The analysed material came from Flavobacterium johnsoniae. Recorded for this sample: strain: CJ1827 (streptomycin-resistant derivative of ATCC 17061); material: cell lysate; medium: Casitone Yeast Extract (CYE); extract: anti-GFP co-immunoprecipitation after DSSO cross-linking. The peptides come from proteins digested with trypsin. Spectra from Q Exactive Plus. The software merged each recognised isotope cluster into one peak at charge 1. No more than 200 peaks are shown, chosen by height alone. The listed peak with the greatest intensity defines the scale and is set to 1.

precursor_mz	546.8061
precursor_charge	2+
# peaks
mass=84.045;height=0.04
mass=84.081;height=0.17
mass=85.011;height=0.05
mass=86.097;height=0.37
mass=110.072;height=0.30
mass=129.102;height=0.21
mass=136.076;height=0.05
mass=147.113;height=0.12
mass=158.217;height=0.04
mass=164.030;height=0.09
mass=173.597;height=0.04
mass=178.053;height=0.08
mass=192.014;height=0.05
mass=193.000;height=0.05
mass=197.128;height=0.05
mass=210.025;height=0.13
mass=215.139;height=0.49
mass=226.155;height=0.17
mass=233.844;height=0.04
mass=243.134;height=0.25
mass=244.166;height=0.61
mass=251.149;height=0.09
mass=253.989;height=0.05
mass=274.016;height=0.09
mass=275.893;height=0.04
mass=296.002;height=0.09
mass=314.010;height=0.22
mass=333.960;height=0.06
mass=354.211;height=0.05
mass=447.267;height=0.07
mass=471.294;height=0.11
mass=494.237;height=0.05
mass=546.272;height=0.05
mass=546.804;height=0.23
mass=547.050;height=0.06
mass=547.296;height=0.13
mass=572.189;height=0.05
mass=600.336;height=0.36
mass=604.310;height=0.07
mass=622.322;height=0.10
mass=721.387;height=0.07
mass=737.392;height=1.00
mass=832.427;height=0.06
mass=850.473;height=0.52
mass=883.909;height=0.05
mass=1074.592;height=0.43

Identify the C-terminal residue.
Lysine (K).

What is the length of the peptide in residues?
Residue count: 9.

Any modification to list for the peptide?
The answer is no.

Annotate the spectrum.
ion	m/z
y1+ +K	147.113
y2+ +P	244.166
y4+ +VQ	471.294
y5+ +E	600.336
y6+ +H	737.392
y7+ +I	850.473
b2+ +EI	243.134
b5+ +IHE	622.322
b6+ +V	721.387
y1-H2O+	129.102
y2-H2O+	226.155
y3-H2O+	354.211
b5-H2O+	604.310
b7-NH3+	832.427
a2+	215.139
p++	546.804
IH internal	251.149
HEVQ internal	494.237
Imm-E-H2O	84.045
Imm-K-NH3	84.081
Imm-L/I	86.097
Imm-H	110.072

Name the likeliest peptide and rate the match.
EIIHEVQPK
Match probability: 99%